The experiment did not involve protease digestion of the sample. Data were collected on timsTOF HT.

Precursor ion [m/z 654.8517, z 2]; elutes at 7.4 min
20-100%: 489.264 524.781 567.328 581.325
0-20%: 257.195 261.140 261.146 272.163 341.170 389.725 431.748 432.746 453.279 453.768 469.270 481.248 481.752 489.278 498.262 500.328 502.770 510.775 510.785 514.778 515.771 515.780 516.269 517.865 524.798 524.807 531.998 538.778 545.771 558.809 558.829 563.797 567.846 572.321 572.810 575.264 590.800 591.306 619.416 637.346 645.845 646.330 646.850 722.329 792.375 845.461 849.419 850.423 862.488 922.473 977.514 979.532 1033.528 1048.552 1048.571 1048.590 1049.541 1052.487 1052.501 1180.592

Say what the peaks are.
b2 = 257.195 | y2 = 261.146 | b7²⁺ = 431.748 | b8²⁺ = 489.264 | b4 = 500.328 | b9-H2O²⁺ = 515.771 | b9-NH3²⁺ = 516.269 | b9²⁺ = 524.781 | b10-H2O²⁺ = 572.321 | b10-NH3²⁺ = 572.810 | y5 = 575.264 | b10²⁺ = 581.325 | y10²⁺ = 590.800 | prec-H2O²⁺ = 645.845 | prec-NH3²⁺ = 646.330 | b7-NH3 = 845.461 | b7 = 862.488 | b8 = 977.514 | b9 = 1048.552 | y9 = 1052.501 | y10 = 1180.592

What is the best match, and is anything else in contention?
KKSRFSQDALE (confidence 99%)

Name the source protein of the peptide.
Seminal vesicle secretory protein 4 (Svs4, P18419), residues 103 to 113.

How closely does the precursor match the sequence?
Compared with the calculated m/z (654.8490), the error amounts to +4.2 ppm.

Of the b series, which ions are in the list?
b2, b4, b7, b8, b9 and b10.